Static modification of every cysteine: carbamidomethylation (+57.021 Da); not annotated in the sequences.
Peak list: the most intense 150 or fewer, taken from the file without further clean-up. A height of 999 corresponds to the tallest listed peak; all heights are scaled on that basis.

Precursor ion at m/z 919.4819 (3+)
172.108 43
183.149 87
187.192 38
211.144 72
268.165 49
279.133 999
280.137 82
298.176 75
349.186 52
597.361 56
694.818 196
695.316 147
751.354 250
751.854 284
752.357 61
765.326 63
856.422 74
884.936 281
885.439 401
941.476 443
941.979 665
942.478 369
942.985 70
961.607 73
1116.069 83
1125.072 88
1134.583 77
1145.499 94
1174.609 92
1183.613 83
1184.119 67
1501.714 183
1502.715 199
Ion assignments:
ion	m/z
y2	279.133
b9	1145.499
b12++	694.818
b13	1501.714
b13++	751.354
b15++	856.422
b16++	884.936
b17++	941.476
b21-NH3++	1125.072
b22-NH3++	1174.609
int. LP-CO	183.149
int. LP	211.144
int. GLP	268.165
int. PLS	298.176
int. PLSSVI	597.361
y2 M+1	280.137
b12++ M+1	695.316
b13++ M+1	751.854
b13++ M+2	752.357
b16++ M+1	885.439
b17++ M+1	941.979
b17++ M+2	942.478
b17++ M+3	942.985
b13 M+1	1502.715
Candidate sequences:
- YRGEEEPFHSVGLPIGLPLSSVIPY (high)
Molecular formula: C129H194N30O37
Theoretical neutral mass: 2755.4221 Da
Precursor error: +0.6 ppm
Intensity explained: 90%
Bond coverage: 7 of 24
Protein match: Myomesin 2 (Myom2, Q14BI5)
Position in protein: 249-273
Taxon: Mus musculus
Specificity: one end was not made by the enzyme
Residues whose order the peaks leave open: Y1-H9, S10-G12, P14-I15, P18-I23, P24-Y25

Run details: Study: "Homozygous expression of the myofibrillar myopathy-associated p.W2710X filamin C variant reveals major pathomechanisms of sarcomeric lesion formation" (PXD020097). The analysed material came from Mus musculus. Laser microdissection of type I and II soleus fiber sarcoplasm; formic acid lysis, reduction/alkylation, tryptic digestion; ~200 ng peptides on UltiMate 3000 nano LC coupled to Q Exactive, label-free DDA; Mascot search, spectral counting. The sample: material: soleus muscle fiber sarcoplasm, laser-microdissected; extract: tryptic digest. Proteins were digested with trypsin. Instrument of acquisition: Q Exactive.